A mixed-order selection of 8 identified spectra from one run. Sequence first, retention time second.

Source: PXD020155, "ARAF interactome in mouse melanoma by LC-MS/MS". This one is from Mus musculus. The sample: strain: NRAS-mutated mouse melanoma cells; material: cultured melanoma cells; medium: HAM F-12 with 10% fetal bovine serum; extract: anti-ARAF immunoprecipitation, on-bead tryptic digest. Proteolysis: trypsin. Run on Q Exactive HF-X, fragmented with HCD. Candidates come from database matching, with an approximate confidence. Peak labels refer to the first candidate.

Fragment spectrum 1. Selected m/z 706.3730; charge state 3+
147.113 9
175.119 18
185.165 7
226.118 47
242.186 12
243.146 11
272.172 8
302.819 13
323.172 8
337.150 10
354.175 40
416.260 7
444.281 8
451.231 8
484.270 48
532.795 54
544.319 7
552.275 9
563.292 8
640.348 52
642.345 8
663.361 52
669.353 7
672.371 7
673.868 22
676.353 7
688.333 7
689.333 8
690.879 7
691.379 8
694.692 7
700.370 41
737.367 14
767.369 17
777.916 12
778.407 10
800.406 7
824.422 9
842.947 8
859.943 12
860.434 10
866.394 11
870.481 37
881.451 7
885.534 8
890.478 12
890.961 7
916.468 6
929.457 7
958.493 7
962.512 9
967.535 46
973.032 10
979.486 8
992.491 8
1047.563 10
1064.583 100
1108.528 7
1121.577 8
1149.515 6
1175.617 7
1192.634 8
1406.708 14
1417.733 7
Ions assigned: y17+++ = 663.36; prec-H2O+++ = 700.37; y1+ = 175.12; y6+ = 737.37; y15++ = 859.94; b16++ = 890.48; b14++ = 777.92; y7+ = 866.39; y14++ = 824.42; b12++ M+1 = 691.38; y8+ = 979.49; y4+ = 563.29; y9+ = 1108.53; b12++ = 690.88; b16-H2O++ = 881.45
Putative peptide: ELRAAQLAREIESSPQYR (0.99)
tR = 53.5 min

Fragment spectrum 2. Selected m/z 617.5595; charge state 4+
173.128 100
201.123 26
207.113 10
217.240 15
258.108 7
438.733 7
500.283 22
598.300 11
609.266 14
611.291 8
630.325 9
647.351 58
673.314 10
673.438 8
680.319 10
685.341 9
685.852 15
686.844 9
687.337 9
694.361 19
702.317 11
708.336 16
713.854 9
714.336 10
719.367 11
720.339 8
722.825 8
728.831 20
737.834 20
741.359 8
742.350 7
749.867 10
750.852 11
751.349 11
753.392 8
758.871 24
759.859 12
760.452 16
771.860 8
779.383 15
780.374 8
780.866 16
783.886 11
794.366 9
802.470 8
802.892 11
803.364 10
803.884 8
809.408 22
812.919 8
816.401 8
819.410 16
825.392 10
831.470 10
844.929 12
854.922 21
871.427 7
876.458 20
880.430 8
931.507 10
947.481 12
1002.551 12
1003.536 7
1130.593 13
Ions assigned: y13++ = 758.87; y14++ = 809.41; y12++ = 694.36; b6+ = 708.34; y12-NH3++ = 685.85; b7+ = 779.38; b5+ = 609.27; y10+ = 1130.59; y15++ = 844.93; y9+ = 1002.55; b14-H2O++ = 759.86; y8+ = 931.51; y13-H2O++ = 749.87; a2+ = 207.11; y11++ = 630.33; y12-H2O++ = 685.34; y6+ = 673.44; b20+++ = 741.36; y7+ = 802.47; y16++ = 880.43; y16-H2O++ = 871.43
Putative peptide: AYKDMVAATEQEQAEEALRSVK (0.99)
tR = 57.6 min

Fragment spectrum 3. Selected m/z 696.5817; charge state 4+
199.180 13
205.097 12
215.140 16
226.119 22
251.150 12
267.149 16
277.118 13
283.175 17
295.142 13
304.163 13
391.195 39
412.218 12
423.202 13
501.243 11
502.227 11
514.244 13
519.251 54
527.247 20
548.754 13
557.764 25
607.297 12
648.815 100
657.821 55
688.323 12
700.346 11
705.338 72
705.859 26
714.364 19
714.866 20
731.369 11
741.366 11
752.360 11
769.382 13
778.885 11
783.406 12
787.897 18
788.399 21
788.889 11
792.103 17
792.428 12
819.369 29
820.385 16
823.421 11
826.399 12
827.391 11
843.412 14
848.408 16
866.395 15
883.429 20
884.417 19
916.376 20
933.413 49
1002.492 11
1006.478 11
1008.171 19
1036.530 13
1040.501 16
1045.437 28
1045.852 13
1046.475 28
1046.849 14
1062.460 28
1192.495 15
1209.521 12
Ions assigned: b12-H2O++ = 648.82; y5+ = 705.34; b12++ = 657.82; y4+ = 519.25; y7+ = 933.41; y3+ = 391.20; y6+ = 819.37; y8-NH3+ = 1045.44; y8+ = 1062.46; b13-NH3++ = 705.86; b10++ = 557.76; b14++ M+1 = 788.40; b13++ M+1 = 714.87; y7-NH3+ = 916.38; b13++ = 714.36; b14++ = 787.90; int. TI = 215.14; int. FF-CO = 267.15; y9-NH3+ = 1192.50; b3+ = 304.16; int. FF = 295.14; b9++ = 514.24; int. FE = 277.12; b10-H2O++ = 548.75; b7+ = 783.41; b11++ = 607.30; y9+ = 1209.52; y13-H2O++ = 826.40; b2+ = 205.10; y4-NH3+ = 502.23; b21+++ = 827.39; b14-H2O++ = 778.89; y4-H2O+ = 501.24
Putative peptide: GFVKDVHEDSVTIFFENNWQSER (0.99)
tR = 73.3 min

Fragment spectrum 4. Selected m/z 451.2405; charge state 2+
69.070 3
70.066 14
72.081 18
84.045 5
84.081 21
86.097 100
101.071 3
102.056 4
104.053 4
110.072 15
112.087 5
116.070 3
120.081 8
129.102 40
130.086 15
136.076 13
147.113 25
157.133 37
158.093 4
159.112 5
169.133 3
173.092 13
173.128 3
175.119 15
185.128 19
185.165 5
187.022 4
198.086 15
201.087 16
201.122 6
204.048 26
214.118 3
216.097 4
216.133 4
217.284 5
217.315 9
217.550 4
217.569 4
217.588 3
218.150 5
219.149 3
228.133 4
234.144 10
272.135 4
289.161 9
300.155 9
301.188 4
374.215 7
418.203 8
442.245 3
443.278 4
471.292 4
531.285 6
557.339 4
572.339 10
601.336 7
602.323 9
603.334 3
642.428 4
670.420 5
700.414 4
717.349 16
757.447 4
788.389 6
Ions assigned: L/I immonium = 86.10; a2+ = 157.13; b2+ = 185.13; y6+ = 717.35; y1+ = 175.12; y2+ = 289.16; y5+ = 602.32; b3+ = 300.16; y3+ = 418.20; y4+ = 531.29; y7+ = 788.39; R-NH3 immonium = 112.09; E-H2O immonium = 84.05; y1-NH3+ = 158.09; y2-NH3+ = 272.14; E immonium = 102.06
Putative peptide: IADAIENR (0.99)
tR = 28.0 min

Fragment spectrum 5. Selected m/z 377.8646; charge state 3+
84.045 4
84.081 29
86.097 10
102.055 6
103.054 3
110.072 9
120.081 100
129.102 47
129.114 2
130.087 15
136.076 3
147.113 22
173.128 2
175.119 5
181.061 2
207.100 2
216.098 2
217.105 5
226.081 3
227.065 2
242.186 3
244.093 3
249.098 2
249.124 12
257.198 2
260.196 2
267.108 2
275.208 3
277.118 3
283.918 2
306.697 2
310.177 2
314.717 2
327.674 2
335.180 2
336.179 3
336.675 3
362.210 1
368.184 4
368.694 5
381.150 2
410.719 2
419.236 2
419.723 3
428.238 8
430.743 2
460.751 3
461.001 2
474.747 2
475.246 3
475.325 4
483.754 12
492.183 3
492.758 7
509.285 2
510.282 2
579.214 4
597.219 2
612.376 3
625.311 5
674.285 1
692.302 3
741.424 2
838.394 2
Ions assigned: F immonium = 120.08; y1-H2O+ = 129.10; K-NH3 immonium = 84.08; y1+ = 147.11; y1-NH3+ = 130.09; a2+ = 249.12; y8-H2O++ = 483.75; L/I immonium = 86.10; H immonium = 110.07; y7++ = 428.24; y8++ = 492.76; E immonium = 102.06; y4+ = 475.33; E-H2O immonium = 84.05; y5+ = 612.38; y2+ = 275.21; int. EN-H2O = 226.08; y7-NH3++ = 419.72; b2+ = 277.12; int. EN = 244.09; int. LK = 242.19; int. EN-CO = 216.10; y5++ = 306.70; y6+ = 741.42; int. EH-H2O = 249.10; y7-H2O++ = 419.24; y2-H2O+ = 257.20; int. EH = 267.11; int. NEH = 381.15; y6-H2O++ = 362.21
Putative peptide: FENEHSLKK (0.99)
tR = 18.2 min

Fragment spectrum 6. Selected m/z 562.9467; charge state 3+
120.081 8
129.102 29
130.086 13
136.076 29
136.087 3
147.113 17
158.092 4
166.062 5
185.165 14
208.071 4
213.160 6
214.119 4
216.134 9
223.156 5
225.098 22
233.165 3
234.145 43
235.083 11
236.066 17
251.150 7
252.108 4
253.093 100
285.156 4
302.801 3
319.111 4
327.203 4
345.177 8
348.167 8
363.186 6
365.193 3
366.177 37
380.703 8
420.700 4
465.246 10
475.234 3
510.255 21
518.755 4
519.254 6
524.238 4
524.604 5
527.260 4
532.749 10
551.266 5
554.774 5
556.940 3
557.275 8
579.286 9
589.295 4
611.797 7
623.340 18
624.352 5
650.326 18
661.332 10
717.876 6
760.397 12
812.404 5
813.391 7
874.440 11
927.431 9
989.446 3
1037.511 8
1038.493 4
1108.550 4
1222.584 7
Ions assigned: b2+ = 253.09; y2+ = 234.15; b3+ = 366.18; y1-H2O+ = 129.10; Y immonium = 136.08; a2+ = 225.10; y4+ = 510.26; b6+ = 650.33; y5+ = 623.34; y1+ = 147.11; int. LV-CO = 185.17; y1-NH3+ = 130.09; y6+ = 760.40; b2-H2O+ = 235.08; y7+ = 874.44; b9++ = 532.75; b4+ = 465.25; y11++ = 661.33; b8+ = 927.43; b5+ = 579.29; y2-H2O+ = 216.13; y8+ = 1037.51; y3-H2O+ = 345.18; prec-NH3+++ = 557.28; F immonium = 120.08; b3-H2O+ = 348.17; y6++ = 380.70; y10++ = 611.80; b7+ = 813.39; int. HL = 251.15; y10+ = 1222.58; y12++ = 717.88; y8++ = 519.25; y3+ = 363.19; int. LV = 213.16; y13+++ = 524.60; y9++ = 554.77; int. HL-CO = 223.16; int. VN = 214.12; b10++ = 589.30; int. LVN = 327.20; y9+ = 1108.55; int. VNA = 285.16; b9-NH3++ = 524.24; int. NH = 252.11; int. HLFE = 527.26; int. NHL = 365.19; prec-H2O+++ = 556.94
Putative peptide: DHLVNAYNHLFESK (0.99)
tR = 49.9 min

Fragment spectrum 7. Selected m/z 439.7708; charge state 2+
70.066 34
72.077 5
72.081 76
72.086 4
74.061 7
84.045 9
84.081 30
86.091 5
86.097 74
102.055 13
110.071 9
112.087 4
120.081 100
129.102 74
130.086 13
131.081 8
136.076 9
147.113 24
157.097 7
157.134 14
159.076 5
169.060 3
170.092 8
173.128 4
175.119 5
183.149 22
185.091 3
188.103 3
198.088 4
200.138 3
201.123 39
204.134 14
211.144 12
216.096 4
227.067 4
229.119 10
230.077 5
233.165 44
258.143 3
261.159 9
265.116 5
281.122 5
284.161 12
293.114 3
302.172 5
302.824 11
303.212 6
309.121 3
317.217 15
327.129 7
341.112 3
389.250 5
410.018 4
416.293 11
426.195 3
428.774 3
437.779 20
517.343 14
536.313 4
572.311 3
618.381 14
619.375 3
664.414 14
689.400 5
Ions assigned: F immonium = 120.08; V immonium = 72.08; y1-H2O+ = 129.10; L/I immonium = 86.10; a2+ = 233.17; int. TV = 201.12; K-NH3 immonium = 84.08; y1+ = 147.11; y3+ = 317.22; y6+ = 618.38; y2+ = 204.13; y1-NH3+ = 130.09; int. TTV-H2O = 284.16; b2+ = 261.16; T immonium = 74.06; int. TTV = 302.17; int. TV-CO = 173.13
Putative peptide: FLTTVLGK (0.99)
tR = 55.2 min

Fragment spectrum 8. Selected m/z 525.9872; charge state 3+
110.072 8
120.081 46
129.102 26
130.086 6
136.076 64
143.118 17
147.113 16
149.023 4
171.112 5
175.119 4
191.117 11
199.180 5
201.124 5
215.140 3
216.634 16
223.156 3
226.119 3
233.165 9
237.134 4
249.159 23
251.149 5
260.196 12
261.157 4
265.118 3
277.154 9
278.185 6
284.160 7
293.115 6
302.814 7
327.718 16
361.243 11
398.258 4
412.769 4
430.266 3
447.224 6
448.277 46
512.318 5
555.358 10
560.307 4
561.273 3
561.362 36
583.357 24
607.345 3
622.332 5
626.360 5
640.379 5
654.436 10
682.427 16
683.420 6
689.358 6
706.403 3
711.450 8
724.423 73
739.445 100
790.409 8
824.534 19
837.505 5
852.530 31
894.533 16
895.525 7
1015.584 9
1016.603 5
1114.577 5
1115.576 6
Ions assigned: b7+ = 739.45; y6+ = 724.42; Y immonium = 136.08; y4+ = 448.28; y5+ = 561.36; b8+ = 852.53; y1-H2O+ = 129.10; b5+ = 583.36; int. IY-CO = 249.16; a8+ = 824.53; int. AV-CO = 143.12; y8+ = 894.53; y1+ = 147.11; b6+ = 682.43; y2+ = 260.20; y3+ = 361.24; a5+ = 555.36; int. IY = 277.15; b9+ = 1015.58; a7+ = 711.45; y1-NH3+ = 130.09; b4+ = 512.32; y7+ = 837.51; a2+ = 199.18; int. IS = 201.12; int. AV = 171.11; int. TL = 215.14; y6-H2O+ = 706.40; y4-H2O+ = 430.27
Putative peptide: LLREAVGIYISTLK (0.99)
tR = 69.7 min